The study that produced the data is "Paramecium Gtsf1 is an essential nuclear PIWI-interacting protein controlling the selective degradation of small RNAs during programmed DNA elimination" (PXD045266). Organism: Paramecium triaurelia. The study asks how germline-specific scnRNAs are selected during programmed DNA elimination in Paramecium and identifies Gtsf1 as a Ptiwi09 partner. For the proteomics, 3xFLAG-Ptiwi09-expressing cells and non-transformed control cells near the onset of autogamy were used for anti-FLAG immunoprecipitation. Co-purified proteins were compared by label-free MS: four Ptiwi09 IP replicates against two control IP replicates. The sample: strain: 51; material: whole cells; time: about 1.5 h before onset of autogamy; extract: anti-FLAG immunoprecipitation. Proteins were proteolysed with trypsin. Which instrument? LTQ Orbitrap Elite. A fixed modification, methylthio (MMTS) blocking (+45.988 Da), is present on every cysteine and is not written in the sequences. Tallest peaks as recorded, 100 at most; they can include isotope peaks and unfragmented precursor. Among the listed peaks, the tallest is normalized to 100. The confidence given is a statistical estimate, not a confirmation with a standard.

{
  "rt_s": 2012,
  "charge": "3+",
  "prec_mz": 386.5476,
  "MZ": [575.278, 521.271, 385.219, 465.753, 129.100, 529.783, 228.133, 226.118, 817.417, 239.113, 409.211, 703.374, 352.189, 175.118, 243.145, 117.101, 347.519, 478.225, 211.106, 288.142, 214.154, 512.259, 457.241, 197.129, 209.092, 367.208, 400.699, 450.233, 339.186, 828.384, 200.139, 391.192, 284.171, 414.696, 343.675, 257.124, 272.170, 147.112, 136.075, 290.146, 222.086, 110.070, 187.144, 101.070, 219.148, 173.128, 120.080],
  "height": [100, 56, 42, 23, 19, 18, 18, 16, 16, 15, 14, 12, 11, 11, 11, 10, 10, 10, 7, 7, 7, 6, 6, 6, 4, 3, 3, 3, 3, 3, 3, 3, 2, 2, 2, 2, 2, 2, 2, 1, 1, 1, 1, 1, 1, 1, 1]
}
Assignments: y(1) +R at 175.12 | y(2) +D at 290.15 | y(3) +T at 391.19 | y(4) +S at 478.23 | y(5) +P at 575.28 | y(5)^2 at 288.14 | y(6) +K at 703.37 | y(6)^2 at 352.19 | y(7) +N at 817.42 | y(7)^2 at 409.21 | y(8)^2 +I at 465.75 | y(9)^2 +Q at 529.78 | b(2) +VQ at 228.13 | y(6)-NH3^2 at 343.68 | y(7)-NH3^2 at 400.70 | y(8)-NH3^2 at 457.24 | y(9)-NH3^2 at 521.27 | b(2)-NH3 at 211.11 | a(2) at 200.14 | int NK at 243.15 | imm(Q) at 101.07
Sequence: VQINKPSTDR
P(correct): 99%
Modified residues: none
Formula: C48H84N16O17
Error: +0.8 ppm
Intensity explained: 67%
Cleavages seen: 9 of 9
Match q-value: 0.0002
Measured neutral mass: 1156.621 Da
Residues the ladder does not order: none